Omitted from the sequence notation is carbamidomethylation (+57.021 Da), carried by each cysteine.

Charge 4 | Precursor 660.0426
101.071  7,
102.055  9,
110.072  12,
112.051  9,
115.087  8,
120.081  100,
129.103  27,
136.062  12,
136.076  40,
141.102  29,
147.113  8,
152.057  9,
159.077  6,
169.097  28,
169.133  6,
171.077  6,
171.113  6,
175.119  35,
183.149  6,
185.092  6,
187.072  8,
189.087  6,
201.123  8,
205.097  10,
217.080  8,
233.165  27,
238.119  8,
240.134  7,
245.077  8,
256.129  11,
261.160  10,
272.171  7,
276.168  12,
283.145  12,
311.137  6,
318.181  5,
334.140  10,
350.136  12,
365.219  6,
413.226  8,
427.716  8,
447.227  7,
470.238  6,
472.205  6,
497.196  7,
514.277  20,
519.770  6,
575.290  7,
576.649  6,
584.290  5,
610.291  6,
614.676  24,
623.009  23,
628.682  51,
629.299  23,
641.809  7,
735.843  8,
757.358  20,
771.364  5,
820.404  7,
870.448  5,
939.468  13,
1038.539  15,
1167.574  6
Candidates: {"IFGEYFGSPASTDEVS(+79.97)LQDTHTR": "99%"}
Chemical formula: C112H166N29O43P | Calculated mass: 2636.1432 Da | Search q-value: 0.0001 | Species: Neurospora crassa | Order not fixed by the main ion series: I1-F2, G7-S16, L17-Q18
Fragment annotation: 120.081 = immonium F; 136.076 = immonium Y; 175.119 = y1; 141.102 = PA-CO internal; 169.097 = PA internal; 233.165 = a2; 629.299 = y5; 514.277 = y4; 757.358 = b6; 1038.539 = y9-H3PO4; 939.468 = y8-H3PO4; 350.136 = GEY internal; 110.072 = immonium H; 276.168 = y2; 256.129 = SPA internal; 334.140 = FGE internal; 261.160 = b2; 205.097 = FG internal; 102.055 = immonium E; 735.843 = y13-H3PO4++; 187.072 = GE internal; 238.119 = SPA-H2O internal; 413.226 = y3; 245.077 = DE internal; 641.809 = y11-H3PO4++; 447.227 = b4; 101.071 = immonium Q; 159.077 = AS internal; 610.291 = b5; 472.205 = PASTD internal; 1167.574 = y10-H3PO4; 171.077 = ST-H2O internal; 519.770 = y9-H3PO4++; 189.087 = ST internal; 185.092 = SP internal; 470.238 = y8-H3PO4++; 584.290 = y10-H3PO4++; 870.448 = y7; 771.364 = y14-H3PO4++; 318.181 = b3

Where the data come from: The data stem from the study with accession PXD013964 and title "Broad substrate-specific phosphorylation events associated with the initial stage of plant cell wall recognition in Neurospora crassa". The origin of the sample is Neurospora crassa. Sample details: strain: FGSC 2489; genotype: wild type; medium: Vogel's salts, pre-grown on 2% sucrose; treatment: D-glucose; dose: 2 mM; time: 2 minute; extract: IMAC phosphopeptide enrichment. The protein sample was treated with trypsin for digestion. Instrument for these spectra: Q Exactive.